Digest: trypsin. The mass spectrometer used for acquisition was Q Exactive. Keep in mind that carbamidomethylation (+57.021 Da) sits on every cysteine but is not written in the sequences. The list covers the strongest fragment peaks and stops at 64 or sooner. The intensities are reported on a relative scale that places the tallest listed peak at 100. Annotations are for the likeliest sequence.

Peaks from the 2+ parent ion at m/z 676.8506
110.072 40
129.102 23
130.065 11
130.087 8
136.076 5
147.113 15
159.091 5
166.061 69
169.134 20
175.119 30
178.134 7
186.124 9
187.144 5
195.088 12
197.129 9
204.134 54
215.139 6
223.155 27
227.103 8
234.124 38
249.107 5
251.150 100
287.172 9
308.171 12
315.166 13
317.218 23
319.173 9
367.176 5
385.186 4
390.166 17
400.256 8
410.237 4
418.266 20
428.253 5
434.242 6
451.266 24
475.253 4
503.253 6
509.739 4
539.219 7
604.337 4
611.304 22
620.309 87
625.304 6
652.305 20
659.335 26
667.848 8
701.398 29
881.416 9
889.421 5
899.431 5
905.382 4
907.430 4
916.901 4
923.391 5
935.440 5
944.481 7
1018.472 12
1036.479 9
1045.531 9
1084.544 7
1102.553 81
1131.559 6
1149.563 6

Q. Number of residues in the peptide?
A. 12 residues long.

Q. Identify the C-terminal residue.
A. K, lysine.

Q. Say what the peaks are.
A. 251.150 -> b2; 620.309 -> y11++; 1102.553 -> y10; 204.134 -> y2; 110.072 -> imm. H; 701.398 -> y6; 223.155 -> a2; 129.102 -> y1-H2O; 317.218 -> y3; 611.304 -> y11-H2O++; 418.266 -> y4; 652.305 -> b6; 147.113 -> y1; 1018.472 -> b9-H2O; 195.088 -> internal-HG; 308.171 -> b3; 1045.531 -> y9; 186.124 -> y2-H2O; 197.129 -> internal-TI-H2O; 1036.479 -> b9; 667.848 -> prec-H2O++; 130.087 -> y1-NH3; 227.103 -> internal-EP; 400.256 -> y4-H2O; 1084.544 -> y10-H2O; 944.481 -> y8; 215.139 -> internal-TI; 1149.563 -> b10; 1131.559 -> b10-H2O; 935.440 -> b8; 187.144 -> internal-TI-CO; 159.091 -> imm. W; 367.176 -> internal-PWT-H2O; 509.739 -> b9-H2O++; 385.186 -> internal-PWT

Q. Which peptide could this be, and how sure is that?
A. IHGTNEPWTIGK
Confidence: high

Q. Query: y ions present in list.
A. y1, y2, y3, y4, y6, y8, y9, y10 and y11.

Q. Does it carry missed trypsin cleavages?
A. It has none.

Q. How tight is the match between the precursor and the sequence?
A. The calculated m/z comes out at 676.8515, for an error of -1.3 ppm.